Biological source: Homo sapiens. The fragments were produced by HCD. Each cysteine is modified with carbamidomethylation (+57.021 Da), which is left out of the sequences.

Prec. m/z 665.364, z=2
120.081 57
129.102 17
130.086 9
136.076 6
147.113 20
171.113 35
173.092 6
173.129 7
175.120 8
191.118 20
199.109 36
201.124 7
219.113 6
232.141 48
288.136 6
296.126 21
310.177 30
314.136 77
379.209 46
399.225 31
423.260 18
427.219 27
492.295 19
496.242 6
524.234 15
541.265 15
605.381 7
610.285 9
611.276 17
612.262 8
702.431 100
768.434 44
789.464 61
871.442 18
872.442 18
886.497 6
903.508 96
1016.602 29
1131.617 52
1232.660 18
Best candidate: PTDLNSPLLFGR (confidence 99%)
Molecular formula: C60H96N16O18 | Theoretical neutral mass: 1328.7089 Da | Bond coverage: 11 of 11 | Taxon: Homo sapiens
Ion assignments:
175.120 → y1
232.141 → y2
379.209 → y3
492.295 → y4
605.381 → y5
702.431 → y6
789.464 → y7
903.508 → y8
1016.602 → y9
1131.617 → y10
1232.660 → y11
199.109 → b2
314.136 → b3
427.219 → b4
541.265 → b5
296.126 → b3-H2O
524.234 → b5-NH3
610.285 → b6-H2O
611.276 → b6-NH3
171.113 → a2
399.225 → a4
120.081 → imm(F)